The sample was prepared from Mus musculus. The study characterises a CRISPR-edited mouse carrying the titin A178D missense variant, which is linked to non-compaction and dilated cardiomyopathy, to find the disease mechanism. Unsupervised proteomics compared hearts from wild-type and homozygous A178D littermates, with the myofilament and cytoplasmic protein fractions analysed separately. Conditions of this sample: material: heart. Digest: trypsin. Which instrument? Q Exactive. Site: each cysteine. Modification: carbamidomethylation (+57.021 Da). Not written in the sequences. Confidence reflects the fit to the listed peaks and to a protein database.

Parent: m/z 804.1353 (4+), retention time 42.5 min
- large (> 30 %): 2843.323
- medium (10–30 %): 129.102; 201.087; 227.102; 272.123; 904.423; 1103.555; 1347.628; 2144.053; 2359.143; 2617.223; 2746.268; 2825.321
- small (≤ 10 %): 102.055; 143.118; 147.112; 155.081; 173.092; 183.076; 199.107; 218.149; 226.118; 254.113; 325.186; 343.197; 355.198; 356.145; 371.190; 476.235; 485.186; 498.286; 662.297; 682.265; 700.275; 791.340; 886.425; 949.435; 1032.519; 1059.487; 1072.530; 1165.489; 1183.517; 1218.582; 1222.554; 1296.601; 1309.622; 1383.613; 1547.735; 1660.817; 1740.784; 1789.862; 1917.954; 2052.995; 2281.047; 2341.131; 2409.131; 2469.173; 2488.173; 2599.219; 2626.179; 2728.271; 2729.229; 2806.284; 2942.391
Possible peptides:
- EAAVPEEEGGTPEKEISIEDAKLEGEEEAK (prob. 99%)
PTMs: none | Formula: C135H217N33O57 | Error: +0.8 ppm | Matched intensity: 82% | Bonds covered: 22 of 29 | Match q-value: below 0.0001 | From protein: Ryanodine receptor 2 (Ryr2, E9Q401) | Organism: Mus musculus | Residues the ladder does not order: E1-A2, G9-T11, P12-E13, S17-I18, G25-E26
Matched peaks:
147.112 y1
218.149 y2
476.235 y4
662.297 y6
791.340 y7
904.423 y8
1032.519 y9
1103.555 y10
1218.582 y11
1347.628 y12
1547.735 y14
1660.817 y15
1789.862 y16
1917.954 y17
2144.053 y19
1072.530 y19(2+)
2359.143 y22
2488.173 y23
2617.223 y24
2746.268 y25
2843.323 y26
2942.391 y27
201.087 b2
272.123 b3
371.190 b4
129.102 y1-H2O
2341.131 y22-H2O
2599.219 y24-H2O
2728.271 y25-H2O
2729.229 y25-NH3
2825.321 y26-H2O
183.076 b2-H2O
254.113 b3-H2O
1296.601 b25-NH3(2+)
102.055 a1
173.092 a2
343.197 a4
199.107 TP internal
227.102 PE internal
355.198 PEK internal
356.145 PEE internal
485.186 PEEE internal